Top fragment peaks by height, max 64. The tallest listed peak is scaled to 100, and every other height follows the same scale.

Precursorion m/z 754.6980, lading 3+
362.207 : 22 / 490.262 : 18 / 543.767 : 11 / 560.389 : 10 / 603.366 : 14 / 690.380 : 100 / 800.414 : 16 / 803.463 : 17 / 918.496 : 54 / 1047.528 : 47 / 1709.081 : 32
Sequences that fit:
- LDVNKETGDNEEDISIQSQK (confidence 90%)
Modifications: none
Monoisotopic mass: 2261.0659 Da
Share of listed intensity explained: 84%
Bond coverage: 8 of 19
Observed mass: 2261.072 Da
Fragment assignments:
y3: 362.207
y4: 490.262
y6: 690.380
y7: 803.463
y8: 918.496
y9: 1047.528
b7: 800.414
b10(2+): 543.767

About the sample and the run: Material from Arabidopsis thaliana was analysed. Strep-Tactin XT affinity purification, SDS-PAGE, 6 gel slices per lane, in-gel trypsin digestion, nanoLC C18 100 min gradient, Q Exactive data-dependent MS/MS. Recorded for this sample: material: rosette leaf, StrepTactin affinity eluate. The protein sample was treated with trypsin for digestion. Instrument = Q Exactive.